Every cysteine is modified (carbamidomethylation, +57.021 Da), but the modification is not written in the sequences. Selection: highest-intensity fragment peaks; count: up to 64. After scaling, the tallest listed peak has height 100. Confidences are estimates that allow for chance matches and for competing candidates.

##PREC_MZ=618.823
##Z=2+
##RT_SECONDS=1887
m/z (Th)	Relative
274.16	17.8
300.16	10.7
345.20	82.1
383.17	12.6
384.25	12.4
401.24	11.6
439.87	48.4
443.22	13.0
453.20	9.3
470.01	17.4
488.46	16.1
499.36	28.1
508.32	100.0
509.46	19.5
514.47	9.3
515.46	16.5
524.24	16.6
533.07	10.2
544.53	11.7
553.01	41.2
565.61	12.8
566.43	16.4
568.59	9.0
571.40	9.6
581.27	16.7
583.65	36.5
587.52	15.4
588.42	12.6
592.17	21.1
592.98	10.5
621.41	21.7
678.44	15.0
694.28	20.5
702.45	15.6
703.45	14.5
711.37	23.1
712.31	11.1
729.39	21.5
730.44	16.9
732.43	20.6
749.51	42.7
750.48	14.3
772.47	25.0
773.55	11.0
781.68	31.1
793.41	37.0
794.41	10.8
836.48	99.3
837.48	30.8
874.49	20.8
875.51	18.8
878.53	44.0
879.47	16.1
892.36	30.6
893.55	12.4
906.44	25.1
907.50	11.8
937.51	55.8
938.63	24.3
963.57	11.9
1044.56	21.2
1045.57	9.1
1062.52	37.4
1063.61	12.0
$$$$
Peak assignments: 274.16: y2+, 300.16: b4+, 345.20: y3+, 383.17: b5-H2O+, 401.24: b5+, 508.32: y4+, 509.46: y4+ isotope, 621.41: y5+, 711.37: b8-H2O+, 729.39: b8+, 732.43: y6-NH3+, 749.51: y6+, 750.48: y6+ isotope, 836.48: y7+, 837.48: y7+ isotope, 874.49: b9-H2O+, 892.36: b9+, 893.55: b9+ isotope, 937.51: y8+, 938.63: y8+ isotope, 963.57: b10+, 1044.56: b11-H2O+, 1045.57: b11-H2O+ isotope, 1062.52: b11+, 1063.61: b11+ isotope
Sequences that fit: {"GGGQTSQLYAVR": 0.99}
Molecular formula: C52H85N17O18; Monoisotopic mass: 1235.6258 Da; Explained intensity: 51%; Bond coverage: 8 of 11; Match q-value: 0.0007; Protein: 40S small subunit ribosomal protein uS9 (A0A7L5NVG8); Observed mass: 1235.631 Da; Order not fixed by the main ion series: G1-Q4

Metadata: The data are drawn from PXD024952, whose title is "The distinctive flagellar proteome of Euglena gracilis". Sample: Euglena gracilis. Sample conditions: strain: Z1; medium: Hutner's medium; material: flagellar fraction. Peptides were generated by digestion with trypsin. Fragmentation by CID; spectra measured on LTQ Orbitrap Velos. Fragments were measured at unit resolution, so match them within 0.5 m/z.